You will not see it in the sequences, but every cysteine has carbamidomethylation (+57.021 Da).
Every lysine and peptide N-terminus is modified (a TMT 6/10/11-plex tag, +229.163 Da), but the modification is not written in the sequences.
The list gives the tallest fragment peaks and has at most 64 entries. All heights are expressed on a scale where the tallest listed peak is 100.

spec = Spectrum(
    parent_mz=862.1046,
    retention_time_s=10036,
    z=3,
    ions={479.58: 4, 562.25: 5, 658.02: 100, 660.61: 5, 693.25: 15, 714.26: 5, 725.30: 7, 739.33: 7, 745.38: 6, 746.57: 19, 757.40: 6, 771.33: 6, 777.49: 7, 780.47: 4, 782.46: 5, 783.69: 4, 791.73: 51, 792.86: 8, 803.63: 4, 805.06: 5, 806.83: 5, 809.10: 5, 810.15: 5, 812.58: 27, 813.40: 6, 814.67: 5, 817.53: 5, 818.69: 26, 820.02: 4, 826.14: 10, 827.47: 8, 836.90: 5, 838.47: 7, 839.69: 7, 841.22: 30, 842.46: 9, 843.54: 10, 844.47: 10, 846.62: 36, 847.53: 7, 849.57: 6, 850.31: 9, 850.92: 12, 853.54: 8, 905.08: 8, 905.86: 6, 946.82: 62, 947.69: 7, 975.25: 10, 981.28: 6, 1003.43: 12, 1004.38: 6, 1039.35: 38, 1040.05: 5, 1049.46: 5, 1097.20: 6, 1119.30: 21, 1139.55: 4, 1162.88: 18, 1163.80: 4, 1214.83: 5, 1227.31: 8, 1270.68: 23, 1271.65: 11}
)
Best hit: LNQATVTSNRPGLFYGQCSEI, 99%
Modified residues: only the fixed ones; Formula: C109[13C]4H179N30[15N]O36S; Precursor error: -1.3 ppm; Source protein: Cytochrome c oxidase subunit 2 (Mt-co2, P00406); Protein's organism: Rattus norvegicus; Peptide ends: one end was not made by the enzyme
Labelled peaks: {"658.02": "b10 2+", "693.25": "y6", "757.40": "b5", "791.73": "b13 2+", "814.67": "y14 2+", "946.82": "b15 2+", "975.25": "b16 2+", "1003.43": "y8", "1004.38": "y8 isotope", "1039.35": "b17 2+", "1119.30": "b18 2+", "1162.88": "b19 2+", "1227.31": "b20 2+", "1270.68": "y11", "1271.65": "y11 isotope"}

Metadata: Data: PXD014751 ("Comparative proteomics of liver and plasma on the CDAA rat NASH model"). Sample from Rattus norvegicus. The sample: strain: Han Wistar (RjHan:WI); time: 12 weeks on diet; diet: CDAA and CSAA animals mixed in one TMT plex. Digestion of the proteins employed trypsin. Fragmentation was carried out by CID, with Orbitrap Fusion Lumos as the instrument. Expect fragment mass errors of up to 0.5 m/z.